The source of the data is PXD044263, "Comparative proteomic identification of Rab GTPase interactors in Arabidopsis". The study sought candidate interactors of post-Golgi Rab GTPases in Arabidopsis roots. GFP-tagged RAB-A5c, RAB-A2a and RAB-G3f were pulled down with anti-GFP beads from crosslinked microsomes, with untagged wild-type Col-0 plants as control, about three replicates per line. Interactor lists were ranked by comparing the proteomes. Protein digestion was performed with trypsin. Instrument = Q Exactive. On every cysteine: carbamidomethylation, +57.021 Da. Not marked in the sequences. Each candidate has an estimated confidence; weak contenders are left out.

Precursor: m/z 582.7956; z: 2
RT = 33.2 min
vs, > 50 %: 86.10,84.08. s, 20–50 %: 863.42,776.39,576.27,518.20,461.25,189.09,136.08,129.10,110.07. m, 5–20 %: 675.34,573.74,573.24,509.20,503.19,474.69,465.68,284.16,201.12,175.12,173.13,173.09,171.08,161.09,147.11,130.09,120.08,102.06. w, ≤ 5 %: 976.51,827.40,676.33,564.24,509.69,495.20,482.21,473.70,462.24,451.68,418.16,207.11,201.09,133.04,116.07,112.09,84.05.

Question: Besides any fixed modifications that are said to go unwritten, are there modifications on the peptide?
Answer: Nope.

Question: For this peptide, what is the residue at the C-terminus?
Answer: Arginine (R)

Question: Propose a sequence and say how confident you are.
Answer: TSLSTVDSQAR
Posterior probability: 0.99

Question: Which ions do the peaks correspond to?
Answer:
- imm Q-NH3, 84.05
- imm L/I, 86.10
- imm R-NH3, 112.09
- a(2)+, 161.09
- b(2)-H2O+, 171.08
- int(SL-CO), 173.13
- y(1)+, 175.12
- b(2)+, 189.09
- int(SL), 201.12
- b(3)-H2O+, 284.16
- y(4)+, 461.25
- y(5)+, 576.27
- y(6)+, 675.34
- y(7)+, 776.39
- y(8)+, 863.42
- y(9)+, 976.51

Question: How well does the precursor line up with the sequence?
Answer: From the calculated m/z, 582.7964, an error of -1.4 ppm follows.

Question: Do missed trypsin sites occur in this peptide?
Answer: No missed cleavages.

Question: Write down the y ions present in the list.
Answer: y1, y4, y5, y6, y7, y8 and y9.

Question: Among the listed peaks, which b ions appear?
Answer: b2.